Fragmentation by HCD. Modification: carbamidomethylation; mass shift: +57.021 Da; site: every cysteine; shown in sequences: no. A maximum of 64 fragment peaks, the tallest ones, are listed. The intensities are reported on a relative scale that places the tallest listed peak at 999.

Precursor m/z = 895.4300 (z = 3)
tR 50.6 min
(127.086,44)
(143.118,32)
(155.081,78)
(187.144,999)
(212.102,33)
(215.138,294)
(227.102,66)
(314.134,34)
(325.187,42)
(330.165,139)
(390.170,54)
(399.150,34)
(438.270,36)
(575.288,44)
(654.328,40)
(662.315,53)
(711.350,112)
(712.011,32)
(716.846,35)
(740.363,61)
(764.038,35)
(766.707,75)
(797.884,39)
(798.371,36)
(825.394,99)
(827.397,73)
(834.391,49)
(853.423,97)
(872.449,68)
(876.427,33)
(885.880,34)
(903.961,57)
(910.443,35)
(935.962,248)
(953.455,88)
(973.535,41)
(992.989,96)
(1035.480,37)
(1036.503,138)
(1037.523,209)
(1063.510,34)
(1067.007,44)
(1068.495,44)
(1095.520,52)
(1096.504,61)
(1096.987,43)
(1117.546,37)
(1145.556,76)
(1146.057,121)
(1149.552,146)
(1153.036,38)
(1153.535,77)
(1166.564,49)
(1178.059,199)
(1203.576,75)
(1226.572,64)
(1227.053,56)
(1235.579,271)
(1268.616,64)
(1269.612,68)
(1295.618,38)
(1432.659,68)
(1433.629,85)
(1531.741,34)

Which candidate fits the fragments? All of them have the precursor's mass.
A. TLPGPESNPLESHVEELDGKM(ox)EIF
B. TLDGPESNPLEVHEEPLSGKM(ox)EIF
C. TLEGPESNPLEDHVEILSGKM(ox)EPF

Answer B: TLDGPESNPLEVHEEPLSGKM(ox)EIF. The counts of b and y ions that match are 5 for A, 18 for B and 4 for C.

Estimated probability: 99%
Labelled peaks: 740.363 -> y6; 827.397 -> y7; 1037.523 -> y9; 1166.564 -> y10; 1295.618 -> y11; 1432.659 -> y12; 716.846 -> y12++; 1531.741 -> y13; 935.962 -> y16++; 992.989 -> y17++; 1036.503 -> y18++; 1149.552 -> y20++; 1178.059 -> y21++; 1235.579 -> y22++; 215.138 -> b2; 330.165 -> b3; 1153.535 -> b11; 1203.576 -> b22++; 973.535 -> y9-CH4SO; 903.961 -> y16-CH4SO++; 1117.546 -> y20-CH4SO++; 1146.057 -> y21-CH4SO++; 1226.572 -> y22-H2O++; 1227.053 -> y22-NH3++; 187.144 -> a2; 127.086 -> int. GP-CO; 155.081 -> int. GP; 212.102 -> int. NP; 227.102 -> int. PE; 314.134 -> int. PES; 325.187 -> int. NPL; 390.170 -> int. M(ox)EI; 399.150 -> int. DGPE